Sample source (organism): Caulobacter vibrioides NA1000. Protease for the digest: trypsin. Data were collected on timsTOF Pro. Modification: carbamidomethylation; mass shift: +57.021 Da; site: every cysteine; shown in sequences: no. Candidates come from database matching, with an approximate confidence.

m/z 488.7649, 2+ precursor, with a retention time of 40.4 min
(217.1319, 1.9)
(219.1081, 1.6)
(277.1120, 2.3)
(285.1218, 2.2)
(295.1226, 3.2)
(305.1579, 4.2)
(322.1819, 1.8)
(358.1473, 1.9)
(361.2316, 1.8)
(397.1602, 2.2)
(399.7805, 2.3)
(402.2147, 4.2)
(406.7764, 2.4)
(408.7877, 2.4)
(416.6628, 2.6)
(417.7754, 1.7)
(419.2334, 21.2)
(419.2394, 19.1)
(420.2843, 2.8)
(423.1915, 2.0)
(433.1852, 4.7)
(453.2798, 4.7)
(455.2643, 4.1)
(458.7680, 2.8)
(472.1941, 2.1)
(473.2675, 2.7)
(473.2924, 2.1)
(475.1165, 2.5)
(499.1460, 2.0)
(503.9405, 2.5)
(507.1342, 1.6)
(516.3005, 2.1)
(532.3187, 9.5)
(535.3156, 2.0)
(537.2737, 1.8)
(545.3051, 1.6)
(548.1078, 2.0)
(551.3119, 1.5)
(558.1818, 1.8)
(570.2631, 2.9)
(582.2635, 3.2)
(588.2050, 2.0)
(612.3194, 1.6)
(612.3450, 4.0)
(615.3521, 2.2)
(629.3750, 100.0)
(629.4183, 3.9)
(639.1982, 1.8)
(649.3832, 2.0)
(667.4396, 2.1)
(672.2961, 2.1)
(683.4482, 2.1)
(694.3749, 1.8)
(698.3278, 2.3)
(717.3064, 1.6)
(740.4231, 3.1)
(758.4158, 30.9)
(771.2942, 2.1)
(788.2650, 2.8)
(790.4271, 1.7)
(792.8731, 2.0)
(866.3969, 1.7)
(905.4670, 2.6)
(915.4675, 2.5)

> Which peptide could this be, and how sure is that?
AFEPLPFR, 99%

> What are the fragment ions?
| m/z | ion |
|---|---|
| 305.1579 | y2-NH3 |
| 322.1819 | y2 |
| 402.2147 | y3-NH3 |
| 419.2394 | y3 |
| 455.2643 | internal PLPF |
| 532.3187 | y4 |
| 612.3450 | y5-NH3 |
| 629.3750 | y5 |
| 758.4158 | y6 |

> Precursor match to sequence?
The calculated value is m/z 488.7662, and the resulting error is -2.6 ppm.